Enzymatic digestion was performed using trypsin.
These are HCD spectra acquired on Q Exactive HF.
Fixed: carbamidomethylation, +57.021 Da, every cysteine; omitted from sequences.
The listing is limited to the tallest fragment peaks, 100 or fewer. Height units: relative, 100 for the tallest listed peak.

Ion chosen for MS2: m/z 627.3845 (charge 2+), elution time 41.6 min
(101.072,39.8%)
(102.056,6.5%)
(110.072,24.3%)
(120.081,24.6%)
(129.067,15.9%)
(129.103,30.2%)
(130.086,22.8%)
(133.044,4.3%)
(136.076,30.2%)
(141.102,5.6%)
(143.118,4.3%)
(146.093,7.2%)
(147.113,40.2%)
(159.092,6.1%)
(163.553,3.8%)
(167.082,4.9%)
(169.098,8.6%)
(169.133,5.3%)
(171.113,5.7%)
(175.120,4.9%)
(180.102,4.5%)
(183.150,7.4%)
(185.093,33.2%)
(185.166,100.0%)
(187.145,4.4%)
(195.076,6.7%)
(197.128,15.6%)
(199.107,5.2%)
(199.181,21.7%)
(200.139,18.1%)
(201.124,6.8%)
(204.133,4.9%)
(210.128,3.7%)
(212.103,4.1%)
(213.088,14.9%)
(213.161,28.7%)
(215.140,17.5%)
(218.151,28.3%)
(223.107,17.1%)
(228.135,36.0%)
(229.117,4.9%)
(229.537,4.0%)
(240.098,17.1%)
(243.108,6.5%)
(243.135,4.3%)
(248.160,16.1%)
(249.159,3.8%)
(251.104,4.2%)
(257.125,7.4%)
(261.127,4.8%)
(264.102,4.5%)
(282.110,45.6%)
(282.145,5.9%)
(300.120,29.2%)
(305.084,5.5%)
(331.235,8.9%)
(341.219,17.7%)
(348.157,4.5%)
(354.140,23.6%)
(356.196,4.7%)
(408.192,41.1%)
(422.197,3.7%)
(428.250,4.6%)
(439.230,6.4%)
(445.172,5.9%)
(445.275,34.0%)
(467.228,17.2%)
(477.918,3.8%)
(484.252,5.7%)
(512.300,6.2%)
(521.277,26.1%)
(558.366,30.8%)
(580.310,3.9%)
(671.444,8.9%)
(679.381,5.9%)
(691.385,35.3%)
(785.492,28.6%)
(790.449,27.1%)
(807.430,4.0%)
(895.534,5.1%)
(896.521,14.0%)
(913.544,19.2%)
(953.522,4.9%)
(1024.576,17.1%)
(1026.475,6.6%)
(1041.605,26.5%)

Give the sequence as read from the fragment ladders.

The neutral mass is 1252.754 Da for the 2+ precursor at m/z 627.3845.

Start at 19.018 (water plus a proton) and follow the y series from the C-terminus:
y1 147.113: +128.095 = K
y2 218.151: +71.038 = A
y3 331.235: +113.084 = L/I
y4 445.275: +114.040 = N
y5 558.366: +113.091 = L/I
y6 671.444: +113.078 = L/I
y7 785.492: +114.048 = N
y8 913.544: +128.052 = Q
y9 1041.605: +128.061 = Q
Beyond the last y ion, up to the whole peptide (MH+): 212.16 = a mass that would fit L/I + V

Beginning at a proton (1.007), read the b ions from the N-terminus:
b2 213.161: +212.154 = a mass that would fit L/I + V
b3 341.219: +128.058 = Q

The steps fix <212.154>QQNLLNLAK, where a mass stands for residues that they leave open. I and L are not distinguished.

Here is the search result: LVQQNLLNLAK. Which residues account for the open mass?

- LV: calculated 212.152, observed 212.154
Whole peptide: calculated 1252.750 Da, measured 1252.754.

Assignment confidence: 99%
What each peak is:
185.17  a2
147.11  y1
101.07  Q immonium
445.28  y4
558.37  y5
129.10  y1-H2O
213.16  b2
785.49  y7
218.15  y2
1041.61  y9
130.09  y1-NH3
913.54  y8
200.14  y2-H2O
341.22  b3
1024.58  y9-NH3
896.52  y8-NH3
331.24  y3
671.44  y6
201.12  y2-NH3
679.38  b6-NH3
484.25  int QQNL
356.20  int VQQ
428.25  y4-NH3